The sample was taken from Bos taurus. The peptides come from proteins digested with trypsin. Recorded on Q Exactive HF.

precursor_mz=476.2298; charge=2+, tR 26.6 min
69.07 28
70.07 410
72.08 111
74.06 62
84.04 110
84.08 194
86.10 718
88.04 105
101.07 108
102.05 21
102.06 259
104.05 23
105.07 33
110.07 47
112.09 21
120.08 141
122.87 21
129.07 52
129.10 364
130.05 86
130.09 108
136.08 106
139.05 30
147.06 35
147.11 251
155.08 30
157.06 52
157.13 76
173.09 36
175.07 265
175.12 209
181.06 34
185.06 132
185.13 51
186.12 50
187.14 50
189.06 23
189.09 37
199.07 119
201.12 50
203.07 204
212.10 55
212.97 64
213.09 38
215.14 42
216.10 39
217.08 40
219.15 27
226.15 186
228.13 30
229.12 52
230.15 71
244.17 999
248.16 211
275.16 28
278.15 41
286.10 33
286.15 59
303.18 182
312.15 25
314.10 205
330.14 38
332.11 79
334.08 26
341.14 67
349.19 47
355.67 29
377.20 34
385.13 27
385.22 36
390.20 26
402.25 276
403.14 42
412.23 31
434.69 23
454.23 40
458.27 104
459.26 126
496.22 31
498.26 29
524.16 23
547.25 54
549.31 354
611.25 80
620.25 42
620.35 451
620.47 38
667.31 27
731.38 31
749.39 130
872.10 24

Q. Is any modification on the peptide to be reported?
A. The answer is no.

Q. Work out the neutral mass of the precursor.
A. 950.445 Da; that is (m/z − 1.00728) times 2.

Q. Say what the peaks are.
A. 175.12 y1 +R, 303.18 y2 +Q, 402.25 y3 +V, 549.31 y4 +F, 275.16 y4^2, 620.35 y5 +A, 749.39 y6 +E, 203.07 b2 +DS, 332.11 b3 +E, 403.14 b4 +A, 286.15 y2-NH3, 385.22 y3-NH3, 731.38 y6-H2O, 185.06 b2-H2O, 314.10 b3-H2O, 385.13 b4-H2O, 88.04 a1, 175.07 a2, 72.08 Imm-V, 84.04 Imm-E-H2O, 101.07 Imm-Q, 102.06 Imm-E, 112.09 Imm-R-NH3, 120.08 Imm-F

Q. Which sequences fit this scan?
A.
- DSEAFVQR | 0.99